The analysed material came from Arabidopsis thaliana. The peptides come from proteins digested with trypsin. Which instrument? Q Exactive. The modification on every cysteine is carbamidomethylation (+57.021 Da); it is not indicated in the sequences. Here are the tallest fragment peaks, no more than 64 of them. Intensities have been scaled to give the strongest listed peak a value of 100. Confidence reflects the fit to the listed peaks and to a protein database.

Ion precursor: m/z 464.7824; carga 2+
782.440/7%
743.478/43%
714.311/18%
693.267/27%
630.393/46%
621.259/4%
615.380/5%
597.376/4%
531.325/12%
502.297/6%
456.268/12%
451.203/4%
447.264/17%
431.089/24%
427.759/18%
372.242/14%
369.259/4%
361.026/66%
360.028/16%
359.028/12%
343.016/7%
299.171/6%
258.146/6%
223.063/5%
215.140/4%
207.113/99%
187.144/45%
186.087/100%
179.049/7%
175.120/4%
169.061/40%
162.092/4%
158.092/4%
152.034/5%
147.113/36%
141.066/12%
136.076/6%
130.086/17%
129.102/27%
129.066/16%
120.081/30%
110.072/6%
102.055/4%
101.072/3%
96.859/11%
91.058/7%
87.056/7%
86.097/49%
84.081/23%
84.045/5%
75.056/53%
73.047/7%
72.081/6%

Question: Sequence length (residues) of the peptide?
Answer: Its length is 8 residues.

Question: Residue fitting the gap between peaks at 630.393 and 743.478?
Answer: Between the peaks lies a gap of 113.085, matching leucine or isoleucine (L/I), for which the residue mass is 113.084.

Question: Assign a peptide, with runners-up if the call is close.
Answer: GQIVRVEK, probable

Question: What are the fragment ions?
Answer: y1 (147.113), y4 (531.325), y5 (630.393), y6 (743.478), y6(2+) (372.242), b2 (186.087), b3 (299.171), y1-H2O (129.102), y1-NH3 (130.086), y2-H2O (258.146), y7-NH3(2+) (427.759), b2-NH3 (169.061), a2 (158.092), precursor-NH3(2+) (456.268), int(IVR) (369.259), V immonium (72.081), E-H2O immonium (84.045), K-NH3 immonium (84.081), L/I immonium (86.097), Q immonium (101.072), E immonium (102.055)

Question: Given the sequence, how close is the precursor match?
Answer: We calculate m/z 464.7824, so the error is +0.1 ppm.

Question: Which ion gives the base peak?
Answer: Ion b2 is the peak at m/z 186.087: the first 2 residues (GQ), charge 1+.

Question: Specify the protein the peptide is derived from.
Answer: NAD(P)H-quinone oxidoreductase subunit O, chloroplastic (ndhO, Q9S829), residues 78 to 85; number of other genes with the same peptide: 2.